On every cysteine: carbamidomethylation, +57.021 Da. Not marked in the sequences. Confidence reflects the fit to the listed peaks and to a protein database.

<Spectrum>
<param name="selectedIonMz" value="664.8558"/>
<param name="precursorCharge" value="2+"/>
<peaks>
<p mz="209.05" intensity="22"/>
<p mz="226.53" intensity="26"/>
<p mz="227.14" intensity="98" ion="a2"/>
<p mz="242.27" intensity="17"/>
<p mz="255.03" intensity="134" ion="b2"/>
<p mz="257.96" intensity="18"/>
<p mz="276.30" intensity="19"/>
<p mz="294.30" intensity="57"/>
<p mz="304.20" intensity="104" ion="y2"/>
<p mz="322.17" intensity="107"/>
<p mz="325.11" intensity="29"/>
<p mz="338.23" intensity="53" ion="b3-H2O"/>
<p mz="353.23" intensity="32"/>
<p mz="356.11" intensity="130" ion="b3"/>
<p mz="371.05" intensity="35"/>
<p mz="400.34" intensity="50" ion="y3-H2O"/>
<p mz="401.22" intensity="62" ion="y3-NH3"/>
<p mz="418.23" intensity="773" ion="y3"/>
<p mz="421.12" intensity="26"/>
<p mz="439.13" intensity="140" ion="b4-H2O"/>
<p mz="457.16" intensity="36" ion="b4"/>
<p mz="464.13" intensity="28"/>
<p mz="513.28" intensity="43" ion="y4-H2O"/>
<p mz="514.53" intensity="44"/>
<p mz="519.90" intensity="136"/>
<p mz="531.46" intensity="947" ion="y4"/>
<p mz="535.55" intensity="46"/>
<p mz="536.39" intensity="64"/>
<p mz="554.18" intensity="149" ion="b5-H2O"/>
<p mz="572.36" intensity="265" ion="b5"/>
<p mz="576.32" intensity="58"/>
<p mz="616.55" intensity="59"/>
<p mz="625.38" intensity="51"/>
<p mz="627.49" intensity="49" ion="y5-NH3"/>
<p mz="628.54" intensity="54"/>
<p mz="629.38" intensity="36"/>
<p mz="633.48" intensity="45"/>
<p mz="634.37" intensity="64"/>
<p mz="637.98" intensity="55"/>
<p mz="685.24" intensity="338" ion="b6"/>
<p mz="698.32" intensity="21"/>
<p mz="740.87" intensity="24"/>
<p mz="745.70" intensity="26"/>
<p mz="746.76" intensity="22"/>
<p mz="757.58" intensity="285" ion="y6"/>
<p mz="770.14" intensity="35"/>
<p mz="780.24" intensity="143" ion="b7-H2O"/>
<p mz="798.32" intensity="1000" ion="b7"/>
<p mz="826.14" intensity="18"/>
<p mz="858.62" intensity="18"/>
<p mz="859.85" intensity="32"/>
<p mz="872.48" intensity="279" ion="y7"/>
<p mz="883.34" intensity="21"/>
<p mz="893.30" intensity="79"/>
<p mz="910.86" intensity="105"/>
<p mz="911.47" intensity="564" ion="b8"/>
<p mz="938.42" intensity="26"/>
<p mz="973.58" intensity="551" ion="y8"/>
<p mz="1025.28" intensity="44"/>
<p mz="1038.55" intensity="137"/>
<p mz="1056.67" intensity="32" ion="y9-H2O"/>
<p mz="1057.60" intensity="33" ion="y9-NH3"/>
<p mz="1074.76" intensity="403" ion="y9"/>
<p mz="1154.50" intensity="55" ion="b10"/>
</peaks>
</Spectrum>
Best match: (+26.02)-DLTTDLIINER
ID confidence: 90%
Modified residues: an acetaldehyde adduct on the N-terminus
Calculated mass: 1327.6983 Da
Intensity explained: 79%
Bond coverage: 9 of 10
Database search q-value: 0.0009
Protein: Large ribosomal subunit protein bL17 (rplQ, P20277)
Taxon: Bacillus subtilis
Observed mass: 1327.697 Da

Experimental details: Sample species: Bacillus subtilis subsp. subtilis str. 168. Conditions of this sample: strain: 168; material: cells; medium: LB; extract: anti-FLAG affinity pull-down, in-gel tryptic digest. Enzyme used for proteolysis: trypsin. MS used: Q Exactive Plus. Fragment masses are of low resolution, good to about 0.5 m/z.